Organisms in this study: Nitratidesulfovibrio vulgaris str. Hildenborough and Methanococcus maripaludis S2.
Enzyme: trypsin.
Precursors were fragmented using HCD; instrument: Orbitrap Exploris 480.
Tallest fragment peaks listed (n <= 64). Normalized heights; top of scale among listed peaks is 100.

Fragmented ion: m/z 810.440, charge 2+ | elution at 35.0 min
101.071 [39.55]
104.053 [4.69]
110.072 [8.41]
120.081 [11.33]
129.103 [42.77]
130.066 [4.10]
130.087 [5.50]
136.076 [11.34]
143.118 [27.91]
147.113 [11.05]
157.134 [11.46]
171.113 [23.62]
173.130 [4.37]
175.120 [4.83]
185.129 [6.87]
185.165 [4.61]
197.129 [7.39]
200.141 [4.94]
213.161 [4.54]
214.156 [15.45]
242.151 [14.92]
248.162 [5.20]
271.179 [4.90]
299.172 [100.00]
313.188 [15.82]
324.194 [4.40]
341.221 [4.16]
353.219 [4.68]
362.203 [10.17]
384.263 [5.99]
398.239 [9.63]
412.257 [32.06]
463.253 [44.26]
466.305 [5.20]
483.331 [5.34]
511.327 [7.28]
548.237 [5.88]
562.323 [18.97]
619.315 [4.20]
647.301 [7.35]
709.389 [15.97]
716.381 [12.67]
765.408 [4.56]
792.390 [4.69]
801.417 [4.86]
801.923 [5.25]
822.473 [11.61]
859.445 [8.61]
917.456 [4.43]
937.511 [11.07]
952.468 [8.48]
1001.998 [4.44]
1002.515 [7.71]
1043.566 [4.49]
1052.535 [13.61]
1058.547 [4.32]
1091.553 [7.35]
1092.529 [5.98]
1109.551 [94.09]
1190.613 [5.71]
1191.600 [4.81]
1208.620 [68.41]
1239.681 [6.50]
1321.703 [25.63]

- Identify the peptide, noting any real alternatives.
  GIQIVGDDLFVTNTK (99%)

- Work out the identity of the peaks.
  * 147.113 = y1
* 248.162 = y2
* 362.203 = y3
* 463.253 = y4
* 562.323 = y5
* 709.389 = y6
* 822.473 = y7
* 937.511 = y8
* 1052.535 = y9
* 1109.551 = y10
* 1208.620 = y11
* 1321.703 = y12
* 171.113 = b2
* 299.172 = b3
* 412.257 = b4
* 511.327 = b5
* 1058.547 = b10
* 129.103 = y1-18
* 130.087 = y1-17
* 1092.529 = y10-17
* 1190.613 = y11-18
* 1191.600 = y11-17
* 716.381 = y13-18^2
* 143.118 = a2
* 271.179 = a3
* 384.263 = a4
* 483.331 = a5
* 801.923 = p-17^2
* 185.165 = internal-IV-28
* 213.161 = internal-IV
* 214.156 = internal-IQ-28
* 242.151 = internal-IQ
* 341.221 = internal-QIV
* 398.239 = internal-QIVG
* 101.071 = imm. Q
* 120.081 = imm. F

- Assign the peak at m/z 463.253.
  Ion: y4. m/z: 463.253. Corresponds to the last 4 residues (TNTK), charge 1+.

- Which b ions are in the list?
  b2, b3, b4, b5 and b10.

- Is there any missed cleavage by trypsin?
  Count: 0.